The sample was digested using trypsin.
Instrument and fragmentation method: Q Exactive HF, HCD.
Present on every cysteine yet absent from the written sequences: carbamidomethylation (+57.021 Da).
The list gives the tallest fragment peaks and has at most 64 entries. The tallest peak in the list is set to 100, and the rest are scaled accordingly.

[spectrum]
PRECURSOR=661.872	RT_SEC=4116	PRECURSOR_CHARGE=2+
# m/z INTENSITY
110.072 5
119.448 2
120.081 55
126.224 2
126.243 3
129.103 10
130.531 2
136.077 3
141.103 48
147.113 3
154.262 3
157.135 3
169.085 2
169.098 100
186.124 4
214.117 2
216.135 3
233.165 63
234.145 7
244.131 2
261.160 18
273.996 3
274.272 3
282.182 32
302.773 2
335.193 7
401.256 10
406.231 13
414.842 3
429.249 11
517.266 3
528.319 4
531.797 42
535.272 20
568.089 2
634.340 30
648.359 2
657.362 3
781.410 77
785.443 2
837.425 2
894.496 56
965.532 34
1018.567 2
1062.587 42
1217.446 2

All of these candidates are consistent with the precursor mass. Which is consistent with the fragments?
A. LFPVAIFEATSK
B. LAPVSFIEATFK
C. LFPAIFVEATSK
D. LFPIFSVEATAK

C fits best. A count of matched b and y ions gives 10 for A, 2 for B, 13 for C and 5 for D.

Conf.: very strong, 99%
Ion assignments: 120.081 F immonium, 129.103 y1-H2O+, 141.103 int PA-CO, 147.113 y1+, 169.098 int PA, 216.135 y2-H2O+, 233.165 a2+, 234.145 y2+, 261.160 b2+, 282.182 int PAI, 335.193 y3+, 401.256 a4+, 406.231 y4+, 429.249 b4+, 517.266 y5-H2O+, 528.319 int PAIFV, 531.797 y10++, 535.272 y5+, 634.340 y6+, 657.362 int PAIFVE, 781.410 y7+, 894.496 y8+, 965.532 y9+, 1062.587 y10+